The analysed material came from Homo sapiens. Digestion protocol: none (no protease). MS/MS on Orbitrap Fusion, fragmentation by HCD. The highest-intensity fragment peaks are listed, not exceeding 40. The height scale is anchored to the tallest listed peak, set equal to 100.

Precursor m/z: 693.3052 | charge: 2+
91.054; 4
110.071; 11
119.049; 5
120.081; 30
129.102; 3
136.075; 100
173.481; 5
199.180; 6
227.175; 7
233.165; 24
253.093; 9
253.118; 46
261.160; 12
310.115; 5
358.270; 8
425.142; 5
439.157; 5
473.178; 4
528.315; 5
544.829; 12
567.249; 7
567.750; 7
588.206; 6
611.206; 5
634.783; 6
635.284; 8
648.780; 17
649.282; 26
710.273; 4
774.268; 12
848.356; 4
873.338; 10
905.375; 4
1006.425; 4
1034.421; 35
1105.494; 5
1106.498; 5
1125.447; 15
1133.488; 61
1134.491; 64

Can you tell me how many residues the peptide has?
It contains 12 residues.

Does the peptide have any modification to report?
No.

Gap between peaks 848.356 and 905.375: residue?
The spacing comes out at 57.019. That corresponds to glycine (G), residue mass 57.021.

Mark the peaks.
{"110.07": "imm H", "120.08": "imm F", "136.08": "imm Y", "233.17": "a2", "253.09": "internal DH", "253.12": "y2", "261.16": "b2", "310.12": "internal GDH", "425.14": "internal GDHD", "439.16": "internal HDGE", "473.18": "internal YGDH", "567.25": "b10++", "567.75": "b10++ isotope", "648.78": "b11++", "649.28": "b11++ isotope", "848.36": "b7", "905.38": "b8", "1006.43": "a9", "1034.42": "b9", "1105.49": "a10", "1106.50": "a10 isotope", "1125.45": "y10", "1133.49": "b10", "1134.49": "b10 isotope"}

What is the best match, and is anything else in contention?
FLYGDHDGEVYA
How sure: firm, 99%

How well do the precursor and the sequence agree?
The deviation from the calculated m/z of 693.3040 is +1.7 ppm.